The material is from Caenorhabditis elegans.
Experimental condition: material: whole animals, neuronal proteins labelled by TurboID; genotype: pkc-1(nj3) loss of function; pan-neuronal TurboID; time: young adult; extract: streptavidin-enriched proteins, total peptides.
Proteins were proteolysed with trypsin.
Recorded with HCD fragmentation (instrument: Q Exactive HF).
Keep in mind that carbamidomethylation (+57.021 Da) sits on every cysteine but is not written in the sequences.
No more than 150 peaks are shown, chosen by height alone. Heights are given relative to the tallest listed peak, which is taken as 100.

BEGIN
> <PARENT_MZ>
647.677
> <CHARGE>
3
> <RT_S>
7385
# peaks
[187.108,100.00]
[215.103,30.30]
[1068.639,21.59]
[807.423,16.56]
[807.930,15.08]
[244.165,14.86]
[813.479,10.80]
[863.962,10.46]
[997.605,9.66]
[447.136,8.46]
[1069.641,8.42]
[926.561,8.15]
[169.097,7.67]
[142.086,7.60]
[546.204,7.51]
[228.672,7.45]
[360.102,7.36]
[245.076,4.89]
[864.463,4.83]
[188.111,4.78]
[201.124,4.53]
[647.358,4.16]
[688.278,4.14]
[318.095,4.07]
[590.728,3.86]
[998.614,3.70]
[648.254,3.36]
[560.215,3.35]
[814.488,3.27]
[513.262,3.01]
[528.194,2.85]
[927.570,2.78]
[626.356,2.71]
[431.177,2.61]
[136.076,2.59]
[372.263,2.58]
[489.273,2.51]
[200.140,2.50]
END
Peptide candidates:
1. DVISDDEVAAIQELAKPK [very likely]
Modified residues: none | Formula: C84H141N21O31 | Calculated monoisotopic mass: 1940.0102 Da | Matched intensity: 83% | Backbone bonds with an ion: 8 of 17 | Protein: Prolyl 4-hydroxylase subunit alpha-1 (dpy-18, Q10576) | Species: Caenorhabditis elegans | Precursor neutral mass: 1940.009 Da | Residues the ladder does not order: D1-V2, S4-V8, Q12-A15, P17-K18
Interpreted peaks: 187.108 is a2; 188.111 is a2 iso1; 200.140 is internal-AK; 201.124 is internal-IS; 215.103 is b2; 244.165 is y2; 245.076 is internal-DE; 318.095 is internal-SDD; 360.102 is internal-DDE; 372.263 is y3; 431.177 is internal-ISDD; 447.136 is internal-SDDE; 807.423 is y15(2+); 807.930 is y15(2+) iso1; 813.479 is y7; 814.488 is y7 iso1; 863.962 is y16(2+); 864.463 is y16(2+) iso1; 926.561 is y8; 927.570 is y8 iso1; 997.605 is y9; 998.614 is y9 iso1; 1068.639 is y10; 1069.641 is y10 iso1